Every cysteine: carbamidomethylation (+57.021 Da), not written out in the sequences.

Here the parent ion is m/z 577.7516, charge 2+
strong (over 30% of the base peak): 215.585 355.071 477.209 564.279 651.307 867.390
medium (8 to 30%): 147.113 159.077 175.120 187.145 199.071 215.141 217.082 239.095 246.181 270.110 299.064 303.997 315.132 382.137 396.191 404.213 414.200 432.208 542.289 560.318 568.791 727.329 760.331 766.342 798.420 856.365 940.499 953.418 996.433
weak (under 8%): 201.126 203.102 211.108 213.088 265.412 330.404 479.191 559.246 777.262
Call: ASETDSPYER
Certainty: confident
Alternative assignments: none in contention
Formula: C47H71N13O21
Precursor error: -0.1 ppm
Matched intensity: 24%
Protein: Oxysterol-binding protein (OSBPL6, A0A3Q1LQK8)
Protein's organism: Bos taurus
Observed mass: 1153.489 Da
Peak assignments: b2 = 159.077, y1 = 175.120, b3-H2O = 270.110, y4 = 564.279, y5 = 651.307, y6 = 766.342, y7 = 867.390, y8 = 996.433

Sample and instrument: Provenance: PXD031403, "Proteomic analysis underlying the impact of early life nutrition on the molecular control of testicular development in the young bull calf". The sample material stems from Bos taurus. Recorded for this sample: material: testes parenchyma. The digesting enzyme was trypsin. The spectra come from Q Exactive, and fragmentation was by HCD.